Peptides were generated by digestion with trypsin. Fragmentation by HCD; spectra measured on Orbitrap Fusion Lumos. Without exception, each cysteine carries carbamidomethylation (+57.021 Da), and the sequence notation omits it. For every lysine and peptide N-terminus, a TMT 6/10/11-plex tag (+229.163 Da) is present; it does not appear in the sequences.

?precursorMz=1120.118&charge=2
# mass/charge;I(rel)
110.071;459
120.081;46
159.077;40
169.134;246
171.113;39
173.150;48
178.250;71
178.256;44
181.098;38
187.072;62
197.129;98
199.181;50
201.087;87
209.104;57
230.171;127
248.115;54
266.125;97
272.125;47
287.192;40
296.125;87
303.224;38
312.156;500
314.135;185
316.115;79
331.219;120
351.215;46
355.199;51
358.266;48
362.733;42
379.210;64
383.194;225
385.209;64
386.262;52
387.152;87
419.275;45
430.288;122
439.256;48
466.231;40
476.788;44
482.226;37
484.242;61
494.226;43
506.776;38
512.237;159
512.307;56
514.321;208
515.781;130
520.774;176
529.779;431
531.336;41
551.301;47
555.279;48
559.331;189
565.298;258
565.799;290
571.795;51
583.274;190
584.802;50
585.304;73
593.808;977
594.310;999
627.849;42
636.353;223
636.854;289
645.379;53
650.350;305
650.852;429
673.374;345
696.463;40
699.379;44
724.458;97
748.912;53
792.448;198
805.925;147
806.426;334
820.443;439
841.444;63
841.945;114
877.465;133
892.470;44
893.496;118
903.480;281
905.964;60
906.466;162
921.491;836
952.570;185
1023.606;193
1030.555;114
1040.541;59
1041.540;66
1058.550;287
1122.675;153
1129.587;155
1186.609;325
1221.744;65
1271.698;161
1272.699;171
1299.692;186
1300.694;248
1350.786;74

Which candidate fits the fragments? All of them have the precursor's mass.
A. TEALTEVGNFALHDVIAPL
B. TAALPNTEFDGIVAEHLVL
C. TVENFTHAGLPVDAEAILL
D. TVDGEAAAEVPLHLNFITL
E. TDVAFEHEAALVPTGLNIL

C

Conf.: 99%
Peak assignments:
mz,ion
110.071,imm(H)
120.081,imm(F)
230.171,tag ion
266.125,int HAG
272.125,int AEA
303.224,a1
312.156,int PVD
316.115,int DAE
331.219,b1
379.210,int HAGL
383.194,int PVDA
385.209,int AEAI
387.152,int DAEA
430.288,b2
512.237,int PVDAE
531.336,a3
559.331,b3
583.274,int PVDAEA
584.802,b9-H2O^2+
593.808,b9^2+
594.310,b9^2+ isotope
645.379,a4
650.350,b10^2+
650.852,b10^2+ isotope
673.374,b4
792.448,a5
805.925,b13^2+
820.443,b5
841.444,b14^2+
841.945,b14^2+ isotope
893.496,a6
903.480,b6-H2O
905.964,b15^2+
921.491,b6
1030.555,a7
1040.541,b7-H2O
1041.540,b7-H2O isotope
1058.550,b7
1129.587,b8
1186.609,b9
1271.698,a10
1272.699,a10 isotope
1299.692,b10
1300.694,b10 isotope